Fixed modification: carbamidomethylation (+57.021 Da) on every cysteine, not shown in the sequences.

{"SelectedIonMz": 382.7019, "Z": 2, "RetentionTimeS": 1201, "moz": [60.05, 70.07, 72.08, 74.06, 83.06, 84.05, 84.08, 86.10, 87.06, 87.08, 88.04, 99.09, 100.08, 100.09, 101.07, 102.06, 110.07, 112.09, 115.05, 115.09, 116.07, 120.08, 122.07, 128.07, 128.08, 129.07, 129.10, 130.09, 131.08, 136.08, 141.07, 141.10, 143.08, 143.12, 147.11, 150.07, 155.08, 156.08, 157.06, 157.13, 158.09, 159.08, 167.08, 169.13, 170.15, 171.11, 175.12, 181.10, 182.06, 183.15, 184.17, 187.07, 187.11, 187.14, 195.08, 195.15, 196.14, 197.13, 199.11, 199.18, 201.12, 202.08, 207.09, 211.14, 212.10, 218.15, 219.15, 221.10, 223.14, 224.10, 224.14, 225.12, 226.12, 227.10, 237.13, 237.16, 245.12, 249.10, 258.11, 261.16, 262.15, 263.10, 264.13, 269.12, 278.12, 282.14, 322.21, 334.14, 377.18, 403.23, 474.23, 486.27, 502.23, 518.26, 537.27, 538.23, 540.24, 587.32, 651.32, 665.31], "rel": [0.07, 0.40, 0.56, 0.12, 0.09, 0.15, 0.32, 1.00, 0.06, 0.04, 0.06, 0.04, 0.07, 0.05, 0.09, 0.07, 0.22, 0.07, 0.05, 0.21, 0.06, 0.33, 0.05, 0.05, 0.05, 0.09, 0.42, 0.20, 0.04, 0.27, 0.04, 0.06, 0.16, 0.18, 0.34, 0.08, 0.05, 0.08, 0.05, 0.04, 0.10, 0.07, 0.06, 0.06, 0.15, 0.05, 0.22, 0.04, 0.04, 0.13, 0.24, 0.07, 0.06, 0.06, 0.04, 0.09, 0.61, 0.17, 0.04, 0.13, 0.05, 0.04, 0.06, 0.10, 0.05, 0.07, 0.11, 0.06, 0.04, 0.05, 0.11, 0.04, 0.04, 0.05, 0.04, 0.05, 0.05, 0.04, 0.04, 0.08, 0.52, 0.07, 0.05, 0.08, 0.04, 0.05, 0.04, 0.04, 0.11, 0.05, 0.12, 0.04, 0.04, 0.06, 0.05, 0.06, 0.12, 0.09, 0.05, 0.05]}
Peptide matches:
- VFDAANK [0.98]
Theoretical neutral mass: 763.3865 Da
Share of listed intensity explained: 22%
Bond coverage: 4 of 6
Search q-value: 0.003
Neutral mass: 763.389 Da
Explained peaks:
| m/z | ion |
|---|---|
| 147.11 | y1 +K |
| 261.16 | y2 +N |
| 403.23 | y4 +AA |
| 518.26 | y5 +D |
| 129.10 | y1-H2O |
| 130.09 | y1-NH3 |
| 219.15 | a2 |
| 72.08 | immonium V |
| 84.08 | immonium K-NH3 |
| 87.06 | immonium N |
| 88.04 | immonium D |
| 120.08 | immonium F |

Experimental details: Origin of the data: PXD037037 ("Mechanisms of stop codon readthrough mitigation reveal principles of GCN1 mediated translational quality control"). The study covers Caenorhabditis elegans and Homo sapiens. The digestion used trypsin. Mass spectrometer: Q Exactive HF. Fragmentation method: HCD.